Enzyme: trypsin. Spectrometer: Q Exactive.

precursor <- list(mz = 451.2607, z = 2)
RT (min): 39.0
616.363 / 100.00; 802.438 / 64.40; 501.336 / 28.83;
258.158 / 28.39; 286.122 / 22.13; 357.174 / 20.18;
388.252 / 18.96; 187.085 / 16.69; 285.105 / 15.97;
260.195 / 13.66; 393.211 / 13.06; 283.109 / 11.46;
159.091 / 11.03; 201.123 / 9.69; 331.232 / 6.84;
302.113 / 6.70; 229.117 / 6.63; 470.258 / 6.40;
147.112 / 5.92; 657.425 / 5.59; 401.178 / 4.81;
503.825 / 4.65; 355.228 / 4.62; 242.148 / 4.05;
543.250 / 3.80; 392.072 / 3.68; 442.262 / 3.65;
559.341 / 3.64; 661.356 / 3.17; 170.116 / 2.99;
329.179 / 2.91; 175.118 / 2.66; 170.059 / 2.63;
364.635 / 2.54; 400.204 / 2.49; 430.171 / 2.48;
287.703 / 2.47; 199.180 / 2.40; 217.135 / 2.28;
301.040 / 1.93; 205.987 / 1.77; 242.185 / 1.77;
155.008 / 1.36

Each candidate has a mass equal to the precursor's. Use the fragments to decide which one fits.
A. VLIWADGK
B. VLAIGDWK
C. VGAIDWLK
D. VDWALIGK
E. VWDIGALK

E; VWDIGALK. Ion matches (b and y): 2 for A, 2 for B, 3 for C, 4 for D and 8 for E.

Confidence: 99%
Peaks accounted for: 147.112 (y1), 159.091 (immonium W), 201.123 (int(DI-CO)), 229.117 (int(DI)), 242.148 (int(IGA)), 242.185 (y2-H2O), 258.158 (a2), 260.195 (y2), 302.113 (int(WD)), 331.232 (y3), 357.174 (int(DIGA)), 388.252 (y4), 393.211 (y7-NH3++), 401.178 (b3), 501.336 (y5), 616.363 (y6), 802.438 (y7)